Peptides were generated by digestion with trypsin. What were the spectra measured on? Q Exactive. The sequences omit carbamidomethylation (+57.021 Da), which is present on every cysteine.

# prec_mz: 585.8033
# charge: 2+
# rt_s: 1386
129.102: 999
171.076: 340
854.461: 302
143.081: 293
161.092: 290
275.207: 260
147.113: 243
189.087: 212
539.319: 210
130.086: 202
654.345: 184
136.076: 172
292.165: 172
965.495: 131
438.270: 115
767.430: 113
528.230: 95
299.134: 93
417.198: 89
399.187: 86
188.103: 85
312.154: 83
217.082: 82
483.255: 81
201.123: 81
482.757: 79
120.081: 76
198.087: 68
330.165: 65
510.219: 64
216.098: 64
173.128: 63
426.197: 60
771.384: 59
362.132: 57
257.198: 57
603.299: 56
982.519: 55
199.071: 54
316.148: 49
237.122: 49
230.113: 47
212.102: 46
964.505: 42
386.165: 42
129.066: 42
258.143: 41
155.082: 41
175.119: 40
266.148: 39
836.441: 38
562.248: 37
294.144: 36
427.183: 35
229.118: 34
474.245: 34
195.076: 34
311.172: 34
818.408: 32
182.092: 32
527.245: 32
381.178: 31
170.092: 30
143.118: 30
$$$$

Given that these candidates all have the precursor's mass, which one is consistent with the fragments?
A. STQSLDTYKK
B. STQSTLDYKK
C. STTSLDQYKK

A, STQSLDTYKK. Series b and y, matched ions: 9 for A, 7 for B and 5 for C.

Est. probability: 99%
Annotation:
- y1-H2O+, 129.102
- b2-H2O+, 171.076
- y7+, 854.461
- a2+, 161.092
- y2+, 275.207
- y1+, 147.113
- b2+, 189.087
- y4+, 539.319
- y1-NH3+, 130.086
- y5+, 654.345
- Imm-Y, 136.076
- int YK, 292.165
- y8-NH3+, 965.495
- y3+, 438.270
- y6+, 767.430
- b3-H2O+, 299.134
- int SLDT, 417.198
- int QS-CO, 188.103
- int LDT-H2O, 312.154
- int DT, 217.082
- y8-NH3++, 483.255
- int SL, 201.123
- y8-H2O++, 482.757
- int QS-H2O, 198.087
- int LDT, 330.165
- int QS, 216.098
- int SL-CO, 173.128
- y2-H2O+, 257.198
- y8+, 982.519
- int DT-H2O, 199.071
- int SLD, 316.148
- int TQ, 230.113
- int TQ-H2O, 212.102
- y8-H2O+, 964.505
- b4-H2O+, 386.165
- int LD, 229.118